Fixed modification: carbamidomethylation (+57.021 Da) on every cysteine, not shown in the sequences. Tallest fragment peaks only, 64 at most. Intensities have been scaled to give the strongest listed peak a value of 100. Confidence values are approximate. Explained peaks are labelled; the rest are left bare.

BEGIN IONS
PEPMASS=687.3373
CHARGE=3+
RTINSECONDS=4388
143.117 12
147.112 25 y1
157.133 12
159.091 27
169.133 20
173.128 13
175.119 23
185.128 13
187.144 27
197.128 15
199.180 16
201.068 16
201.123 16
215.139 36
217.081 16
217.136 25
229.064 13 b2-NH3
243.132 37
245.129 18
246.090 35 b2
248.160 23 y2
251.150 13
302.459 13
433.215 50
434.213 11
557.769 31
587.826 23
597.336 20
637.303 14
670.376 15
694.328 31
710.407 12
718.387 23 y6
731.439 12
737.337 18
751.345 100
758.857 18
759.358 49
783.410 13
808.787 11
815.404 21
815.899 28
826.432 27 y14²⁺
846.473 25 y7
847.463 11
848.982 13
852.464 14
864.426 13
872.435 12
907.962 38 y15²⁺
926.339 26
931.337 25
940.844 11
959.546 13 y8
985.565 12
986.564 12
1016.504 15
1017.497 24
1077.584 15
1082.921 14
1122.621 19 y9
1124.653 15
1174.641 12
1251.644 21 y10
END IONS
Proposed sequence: MNYSEAIEYLKENNITK
Posterior probability: 99%
Competing matches: none
Chemical formula: C90H142N22O31S
Error: -1.5 ppm
Matched intensity: 19%
Source protein: Asparagine--tRNA ligase, cytoplasmic (100117945, A0A7M7Q0Y8)
Taxon: Nasonia vitripennis
Neutral mass: 2058.990 Da
Residues whose order the peaks leave open: M1-N2, S4-I7, E12-I15

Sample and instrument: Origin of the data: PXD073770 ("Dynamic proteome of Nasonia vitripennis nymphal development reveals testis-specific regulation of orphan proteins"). The material is from Nasonia vitripennis. Protein digestion was performed with trypsin. For these measurements the instrument was Q Exactive HF.